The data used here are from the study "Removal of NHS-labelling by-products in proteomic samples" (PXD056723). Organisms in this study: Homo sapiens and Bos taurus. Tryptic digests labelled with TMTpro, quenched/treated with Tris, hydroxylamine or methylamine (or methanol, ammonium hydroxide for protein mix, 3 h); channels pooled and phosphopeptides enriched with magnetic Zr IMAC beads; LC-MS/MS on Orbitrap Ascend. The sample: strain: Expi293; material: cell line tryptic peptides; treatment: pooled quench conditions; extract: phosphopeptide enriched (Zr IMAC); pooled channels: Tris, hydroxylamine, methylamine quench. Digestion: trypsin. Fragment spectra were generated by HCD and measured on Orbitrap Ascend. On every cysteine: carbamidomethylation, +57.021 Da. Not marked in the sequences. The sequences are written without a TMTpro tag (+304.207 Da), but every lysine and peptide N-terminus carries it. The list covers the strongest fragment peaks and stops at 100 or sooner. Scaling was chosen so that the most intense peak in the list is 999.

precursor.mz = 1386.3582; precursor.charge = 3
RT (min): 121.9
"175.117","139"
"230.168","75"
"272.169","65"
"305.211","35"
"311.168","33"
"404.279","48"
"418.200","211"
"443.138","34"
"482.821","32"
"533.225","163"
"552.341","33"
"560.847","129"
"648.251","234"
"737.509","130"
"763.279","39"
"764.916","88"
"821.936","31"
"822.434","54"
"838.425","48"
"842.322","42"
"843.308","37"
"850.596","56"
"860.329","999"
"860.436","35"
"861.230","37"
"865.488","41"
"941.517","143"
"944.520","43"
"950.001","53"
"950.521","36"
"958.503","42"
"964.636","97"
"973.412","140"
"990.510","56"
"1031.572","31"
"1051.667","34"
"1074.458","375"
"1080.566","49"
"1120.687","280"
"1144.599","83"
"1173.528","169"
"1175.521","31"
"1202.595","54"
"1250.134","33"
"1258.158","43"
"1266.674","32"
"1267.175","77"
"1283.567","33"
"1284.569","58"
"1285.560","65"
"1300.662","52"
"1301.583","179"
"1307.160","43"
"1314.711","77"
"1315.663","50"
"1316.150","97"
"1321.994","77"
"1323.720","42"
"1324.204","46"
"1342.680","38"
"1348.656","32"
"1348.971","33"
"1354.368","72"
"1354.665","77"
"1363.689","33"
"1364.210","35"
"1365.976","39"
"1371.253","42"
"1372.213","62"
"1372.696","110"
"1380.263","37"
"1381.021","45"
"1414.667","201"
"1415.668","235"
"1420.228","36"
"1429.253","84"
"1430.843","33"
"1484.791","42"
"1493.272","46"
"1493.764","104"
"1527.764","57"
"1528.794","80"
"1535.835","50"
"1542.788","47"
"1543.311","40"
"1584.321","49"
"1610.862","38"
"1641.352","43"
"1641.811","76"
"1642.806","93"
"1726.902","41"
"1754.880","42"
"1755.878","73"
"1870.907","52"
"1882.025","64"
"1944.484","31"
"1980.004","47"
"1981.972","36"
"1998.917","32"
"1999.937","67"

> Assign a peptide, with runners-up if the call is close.
KINSS[Phospho]PNVNTTASGVEDLNIIQVTIPDDDNER (confidence 98%)

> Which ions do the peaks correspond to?
175.117 y1
305.211 whole tag
311.168 int PNV
418.200 y3
443.138 int PDDD
482.821 b3++
533.225 y4
560.847 b5-H3PO4++
648.251 y5
737.509 b1
763.279 y6
764.916 b8++
821.936 b9++
822.434 b9++ 13C
842.322 y7-H2O
843.308 y7-NH3
850.596 b2
860.329 y7
950.001 b12-NH3++
958.503 b12++
964.636 b3
973.412 y8
1051.667 b4
1074.458 y9
1120.687 b5-H3PO4
1173.528 y10
1250.134 b18-NH3++
1266.674 b19-H3PO4++
1267.175 b19-H3PO4++ 13C
1283.567 y11-H2O
1284.569 y11-NH3
1301.583 y11
1307.160 b19-NH3++
1315.663 b19++
1363.689 b20-NH3++
1372.213 b20++
1414.667 y12
1415.668 y12 13C
1420.228 b21-NH3++
1430.843 b8-H3PO4
1527.764 y13
1584.321 b24-NH3++
1641.811 y14
1642.806 y14 13C
1726.902 b10-NH3
1754.880 y15
1755.878 y15 13C

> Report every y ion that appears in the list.
y1, y3, y4, y5, y6, y7, y8, y9, y10, y11, y12, y13, y14 and y15.

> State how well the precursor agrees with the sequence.
Theory gives m/z 1386.3680; the error is then -7.1 ppm.

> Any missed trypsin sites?
The number of missed sites is 1: after K1.

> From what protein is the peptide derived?
General transcription factor II-I (GTF2I, P78347, Homo sapiens), residues 827 to 858.